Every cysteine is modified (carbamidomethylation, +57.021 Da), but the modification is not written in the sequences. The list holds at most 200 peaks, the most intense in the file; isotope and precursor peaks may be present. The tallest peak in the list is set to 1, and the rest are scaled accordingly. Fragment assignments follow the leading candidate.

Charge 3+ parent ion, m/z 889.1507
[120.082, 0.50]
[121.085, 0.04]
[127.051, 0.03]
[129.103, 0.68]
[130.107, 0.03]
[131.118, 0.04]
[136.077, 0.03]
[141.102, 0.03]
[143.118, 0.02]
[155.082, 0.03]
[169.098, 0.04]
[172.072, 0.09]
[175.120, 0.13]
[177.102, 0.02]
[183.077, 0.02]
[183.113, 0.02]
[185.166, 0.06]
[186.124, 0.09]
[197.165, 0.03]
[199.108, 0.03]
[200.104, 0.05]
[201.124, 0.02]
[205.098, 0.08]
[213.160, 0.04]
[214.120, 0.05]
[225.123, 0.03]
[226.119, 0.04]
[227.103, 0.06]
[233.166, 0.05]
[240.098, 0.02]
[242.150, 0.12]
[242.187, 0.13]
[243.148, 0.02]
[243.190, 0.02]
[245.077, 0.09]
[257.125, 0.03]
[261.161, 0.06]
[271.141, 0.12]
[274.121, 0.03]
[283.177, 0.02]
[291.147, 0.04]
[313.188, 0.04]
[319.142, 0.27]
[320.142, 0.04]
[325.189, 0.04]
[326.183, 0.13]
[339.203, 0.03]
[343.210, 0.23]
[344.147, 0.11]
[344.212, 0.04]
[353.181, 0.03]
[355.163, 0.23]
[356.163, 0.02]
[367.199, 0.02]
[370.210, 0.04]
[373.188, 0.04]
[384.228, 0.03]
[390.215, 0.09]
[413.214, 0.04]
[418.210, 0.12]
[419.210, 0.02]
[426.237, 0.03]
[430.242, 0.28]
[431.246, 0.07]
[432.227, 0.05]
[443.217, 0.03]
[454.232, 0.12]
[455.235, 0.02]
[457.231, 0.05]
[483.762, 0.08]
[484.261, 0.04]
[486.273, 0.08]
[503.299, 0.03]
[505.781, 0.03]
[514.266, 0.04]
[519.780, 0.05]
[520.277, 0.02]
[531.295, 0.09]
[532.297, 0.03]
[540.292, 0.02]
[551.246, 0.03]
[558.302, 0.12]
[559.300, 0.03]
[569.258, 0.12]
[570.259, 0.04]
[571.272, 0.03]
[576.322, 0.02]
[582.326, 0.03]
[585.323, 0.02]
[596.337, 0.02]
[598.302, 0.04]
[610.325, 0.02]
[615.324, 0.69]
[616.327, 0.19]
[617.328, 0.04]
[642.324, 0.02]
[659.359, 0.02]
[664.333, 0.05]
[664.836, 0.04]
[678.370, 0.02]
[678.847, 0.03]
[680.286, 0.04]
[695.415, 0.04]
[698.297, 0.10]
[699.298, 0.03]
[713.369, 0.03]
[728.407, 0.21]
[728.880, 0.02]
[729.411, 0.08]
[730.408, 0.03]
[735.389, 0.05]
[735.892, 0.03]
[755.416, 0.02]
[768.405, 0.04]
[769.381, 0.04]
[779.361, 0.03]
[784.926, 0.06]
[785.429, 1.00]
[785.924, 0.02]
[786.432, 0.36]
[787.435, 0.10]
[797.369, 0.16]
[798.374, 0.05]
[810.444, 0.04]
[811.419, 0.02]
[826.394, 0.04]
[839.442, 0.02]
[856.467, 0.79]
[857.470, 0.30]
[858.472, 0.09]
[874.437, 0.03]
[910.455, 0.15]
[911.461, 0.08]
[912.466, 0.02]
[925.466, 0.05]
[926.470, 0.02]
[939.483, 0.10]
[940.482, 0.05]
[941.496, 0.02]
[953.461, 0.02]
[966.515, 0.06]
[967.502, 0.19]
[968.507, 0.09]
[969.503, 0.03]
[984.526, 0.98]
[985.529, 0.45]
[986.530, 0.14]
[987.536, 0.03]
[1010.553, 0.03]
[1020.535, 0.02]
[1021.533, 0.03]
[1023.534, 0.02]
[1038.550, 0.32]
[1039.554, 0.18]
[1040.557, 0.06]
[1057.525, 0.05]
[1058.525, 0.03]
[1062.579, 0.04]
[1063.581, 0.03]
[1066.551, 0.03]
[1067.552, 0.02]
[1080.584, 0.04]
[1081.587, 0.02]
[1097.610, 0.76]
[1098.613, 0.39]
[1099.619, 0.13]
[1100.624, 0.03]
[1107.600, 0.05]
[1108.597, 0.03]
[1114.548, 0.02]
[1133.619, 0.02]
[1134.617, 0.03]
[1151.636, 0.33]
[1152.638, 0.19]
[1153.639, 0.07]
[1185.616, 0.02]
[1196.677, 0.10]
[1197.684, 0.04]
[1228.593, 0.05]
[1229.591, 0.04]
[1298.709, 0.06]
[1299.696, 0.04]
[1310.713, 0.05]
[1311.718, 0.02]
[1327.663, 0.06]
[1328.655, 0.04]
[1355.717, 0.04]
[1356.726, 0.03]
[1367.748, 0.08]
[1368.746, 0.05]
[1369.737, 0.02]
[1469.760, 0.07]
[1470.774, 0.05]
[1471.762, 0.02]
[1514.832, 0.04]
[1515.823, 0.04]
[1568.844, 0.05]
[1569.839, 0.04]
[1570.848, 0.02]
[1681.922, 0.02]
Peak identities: 175.12 [y1 +R] | 343.21 [y3 +PA] | 430.24 [y4 +S] | 558.30 [y5 +Q] | 615.32 [y6 +G] | 728.41 [y7 +L] | 785.43 [y8 +G] | 856.47 [y9 +A] | 984.53 [y10 +Q] | 1097.61 [y11 +I] | 1196.68 [y12 +V] | 1310.71 [y13 +N] | 1367.75 [y14 +G] | 242.19 [b2 +IK] | 596.34 [b5 +PEQ] | 695.42 [b6 +V] | 810.44 [b7 +D] | 939.48 [b8 +E] | 1038.55 [b9 +V] | 519.78 [b9++] | 1151.64 [b10 +I] | 576.32 [b10++] | 1298.71 [b11 +F] | 1355.72 [b12 +G] | 678.37 [b12++] | 1469.76 [b13 +N] | 735.39 [b13++] | 1568.84 [b14 +V] | 784.93 [b14++] | 1681.92 [b15 +I] | 326.18 [y3-NH3] | 413.21 [y4-NH3] | 540.29 [y5-H2O] | 271.14 [y5-NH3++] | 598.30 [y6-NH3] | 768.41 [y8-NH3] | 839.44 [y9-NH3] | 966.52 [y10-H2O] | 967.50 [y10-NH3] | 483.76 [y10-H2O++] | 1080.58 [y11-NH3] | 339.20 [b6-H2O++] | 1020.54 [b9-H2O] | 1021.53 [b9-NH3] | 1133.62 [b10-H2O] | 1134.62 [b10-NH3] | 1010.55 [a9] | 141.10 [internal PA-CO] | 169.10 [internal PA] | 172.07 [internal GN] | 177.10 [internal FG-CO] | 185.17 [internal VI-CO] | 186.12 [internal NV-CO] | 199.11 [internal PE-CO] | 200.10 [internal QA] | 205.10 [internal FG] | 213.16 [internal VI] | 214.12 [internal NV] | 227.10 [internal PE] | 233.17 [internal IF-CO] | 242.15 [internal IQ] | 245.08 [internal DE] | 257.13 [internal QAG] | 261.16 [internal IF] | 313.19 [internal IQA] | 319.14 [internal FGN] | 344.15 [internal VDE] | 355.16 [internal PEQ] | 370.21 [internal IQAG] | 384.23 [internal GNVI] | 418.21 [internal FGNV] | 432.23 [internal IFGN] | 443.22 [internal VDEV] | 454.23 [internal PEQV] | 457.23 [internal DEVI] | 569.26 [internal PEQVD] | 120.08 [imm. F] | 121.09 [imm. F 13C] | 243.19 [b2 13C] | 320.14 [internal FGN 13C] | 344.21 [y3 13C] | 356.16 [internal PEQ 13C] | 419.21 [internal FGNV 13C] | 431.25 [y4 13C] | 455.24 [internal PEQV 13C] | 484.26 [y10-H2O++ 13C] | 520.28 [b9++ 13C] | 559.30 [y5 13C] | 570.26 [internal PEQVD 13C] | 616.33 [y6 13C] | 617.33 [y6 13C2] | 729.41 [y7 13C] | 730.41 [y7 13C2] | 735.89 [b13++ 13C] | 786.43 [y8 13C] | 787.44 [y8 13C2] | 857.47 [y9 13C] | 858.47 [y9 13C2] | 940.48 [b8 13C] | 968.51 [y10-NH3 13C] | 969.50 [y10-NH3 13C2] | 985.53 [y10 13C] | 986.53 [y10 13C2] | 987.54 [y10 13C3] | 1039.55 [b9 13C] | 1040.56 [b9 13C2] | 1081.59 [y11-NH3 13C] | 1098.61 [y11 13C] | 1099.62 [y11 13C2] | 1100.62 [y11 13C3] | 1152.64 [b10 13C] | 1153.64 [b10 13C2] | 1197.68 [y12 13C] | 1311.72 [y13 13C] | 1356.73 [b12 13C] | 1368.75 [y14 13C] | 1470.77 [b13 13C] | 1569.84 [b14 13C] | 1570.85 [b14 13C2]
Candidate: IKPEQVDEVIFGNVIQAGLGQSPAR
Conf.: 0.99
Other possibilities: none found
Calculated monoisotopic mass: 2664.4235 Da
Explained intensity: 80%
Cleavages seen: 20 of 24
Observed mass: 2664.430 Da

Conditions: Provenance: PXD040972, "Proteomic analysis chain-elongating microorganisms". Sample conditions: organism: Clostridium kluyveri-dominated enrichment culture; material: cell pellet; medium: mineral medium. The proteins were cleaved with trypsin. The fragmentation method was HCD, and the measurements were made on Q Exactive.